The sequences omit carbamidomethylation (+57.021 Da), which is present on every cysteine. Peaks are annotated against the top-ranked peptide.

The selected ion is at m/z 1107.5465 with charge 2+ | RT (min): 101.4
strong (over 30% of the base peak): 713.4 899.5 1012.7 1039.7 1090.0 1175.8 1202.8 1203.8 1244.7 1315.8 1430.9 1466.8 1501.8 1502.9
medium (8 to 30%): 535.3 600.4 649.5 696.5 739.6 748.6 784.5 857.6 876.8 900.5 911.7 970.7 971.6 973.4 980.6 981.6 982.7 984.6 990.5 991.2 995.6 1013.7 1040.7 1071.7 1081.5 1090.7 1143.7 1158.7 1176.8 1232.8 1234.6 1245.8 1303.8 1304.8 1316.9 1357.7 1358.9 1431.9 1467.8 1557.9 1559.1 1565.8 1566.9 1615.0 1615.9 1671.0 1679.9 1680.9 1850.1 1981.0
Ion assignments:
* 649.5 = y6
* 748.6 = y7
* 911.7 = y8
* 982.7 = y9
* 1039.7 = y10
* 1202.8 = y11
* 1315.8 = y12
* 1430.9 = y13
* 1501.8 = y14
* 1615.0 = y15
* 876.8 = y16^2
* 990.5 = y18^2
* 600.4 = b5
* 713.4 = b6
* 784.5 = b7
* 899.5 = b8
* 1012.7 = b9
* 1175.8 = b10
* 1232.8 = b11
* 1303.8 = b12
* 1466.8 = b13
* 1565.8 = b14
* 1679.9 = b15
* 1981.0 = b18
* 696.5 = b6-NH3
* 995.6 = b9-NH3
* 1158.7 = b10-NH3
* 984.6 = a9
* 900.5 = b8 13C
* 1013.7 = b9 13C
* 1040.7 = y10 13C
* 1176.8 = b10 13C
* 1203.8 = y11 13C
* 1304.8 = b12 13C
* 1316.9 = y12 13C
* 1431.9 = y13 13C
* 1467.8 = b13 13C
* 1502.9 = y14 13C
* 1566.9 = b14 13C
* 1615.9 = y15 13C
* 1680.9 = b15 13C
Match: SFNNHLADLYGAYVNSTISK
Assignment confidence: confident
Other candidates: none
Chemical formula: C99H148N26O32 | Calculated monoisotopic mass: 2213.0753 Da | Precursor error: +1.4 ppm | Share of listed intensity explained: 75% | Bonds covered: 14 of 19 | Protein match: Uncharacterized protein (NWMN_1187, A0A0H3KCG1) | Taxon: Staphylococcus aureus | Residues the ladder does not order: S1-F2, S16-I18, S19-K20

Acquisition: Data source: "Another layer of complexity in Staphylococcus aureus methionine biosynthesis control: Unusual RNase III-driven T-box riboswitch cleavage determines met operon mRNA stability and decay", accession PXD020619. Species of origin: Staphylococcus aureus subsp. aureus str. Newman. Recorded for this sample: strain: Newman; material: cells; medium: chemically defined medium without methionine; treatment: methionine addition after methionine deprivation; dose: 10 mM methionine; time: 240 min after methionine addition; method: Orbitrap Elite, label-free. Cleaved with trypsin. Fragment ions were generated by CID. Fragment masses are of low resolution, good to about 0.5 m/z.